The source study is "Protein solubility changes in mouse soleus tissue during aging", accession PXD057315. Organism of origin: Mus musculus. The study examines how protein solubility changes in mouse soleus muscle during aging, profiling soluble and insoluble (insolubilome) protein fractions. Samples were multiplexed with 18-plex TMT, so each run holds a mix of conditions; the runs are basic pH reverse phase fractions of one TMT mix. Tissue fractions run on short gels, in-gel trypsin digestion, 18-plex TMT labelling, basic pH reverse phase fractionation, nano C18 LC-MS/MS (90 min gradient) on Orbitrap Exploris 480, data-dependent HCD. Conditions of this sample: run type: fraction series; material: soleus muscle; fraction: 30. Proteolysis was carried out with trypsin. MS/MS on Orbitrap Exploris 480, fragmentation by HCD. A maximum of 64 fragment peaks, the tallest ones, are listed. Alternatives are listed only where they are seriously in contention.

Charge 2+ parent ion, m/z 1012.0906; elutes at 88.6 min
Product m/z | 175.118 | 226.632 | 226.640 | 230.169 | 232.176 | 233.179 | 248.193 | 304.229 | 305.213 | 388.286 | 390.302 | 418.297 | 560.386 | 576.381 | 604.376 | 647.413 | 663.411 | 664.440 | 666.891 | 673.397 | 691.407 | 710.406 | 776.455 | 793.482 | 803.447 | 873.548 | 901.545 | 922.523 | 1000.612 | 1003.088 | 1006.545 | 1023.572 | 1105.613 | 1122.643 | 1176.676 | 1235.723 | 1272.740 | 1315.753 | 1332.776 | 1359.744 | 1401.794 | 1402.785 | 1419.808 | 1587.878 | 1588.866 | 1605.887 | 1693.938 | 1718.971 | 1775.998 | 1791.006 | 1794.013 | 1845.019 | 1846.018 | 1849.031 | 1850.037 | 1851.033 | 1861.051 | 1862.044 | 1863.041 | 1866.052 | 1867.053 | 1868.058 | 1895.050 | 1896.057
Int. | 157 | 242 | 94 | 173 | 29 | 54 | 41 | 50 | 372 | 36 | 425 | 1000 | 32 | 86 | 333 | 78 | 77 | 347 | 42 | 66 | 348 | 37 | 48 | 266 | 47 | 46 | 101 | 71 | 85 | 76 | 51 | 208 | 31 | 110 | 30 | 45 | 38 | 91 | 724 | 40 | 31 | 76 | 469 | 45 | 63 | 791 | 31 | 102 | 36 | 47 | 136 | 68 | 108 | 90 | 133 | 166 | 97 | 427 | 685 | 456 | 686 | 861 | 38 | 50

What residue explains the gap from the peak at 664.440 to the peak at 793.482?
The separation is 129.042, consistent with glutamate (E) at residue mass 129.043.

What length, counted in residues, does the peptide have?
The peptide is 12 residues long.

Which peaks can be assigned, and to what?
y1 (175.118) | intact tag (305.213) | a1 (390.302) | b1 (418.297) | a2 (576.381) | b2 (604.376) | y3-NH3 (647.413) | a3 (663.411) | y3 (664.440) | y9^2+ (666.891) | b3-H2O (673.397) | b3 (691.407) | y10^2+ (710.406) | y4-NH3 (776.455) | y4 (793.482) | y11^2+ (803.447) | a5 (873.548) | b5 (901.545) | y5 (922.523) | b6 (1000.612) | precursor-H2O^2+ (1003.088) | y6-NH3 (1006.545) | y6 (1023.572) | y7-NH3 (1105.613) | y7 (1122.643) | y8 (1235.723) | y9-NH3 (1315.753) | y9 (1332.776) | b9 (1359.744) | y10-H2O (1401.794) | y10-NH3 (1402.785) | y10 (1419.808) | y11-H2O (1587.878) | y11-NH3 (1588.866) | y11 (1605.887)

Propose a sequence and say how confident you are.
- [+304.2071]-IWSPLVTEEGK[+304.2071]R, very strong, 99%

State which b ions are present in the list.
b1, b2, b3, b5, b6 and b9.

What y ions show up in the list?
y1, y3, y4, y5, y6, y7, y8, y9, y10 and y11.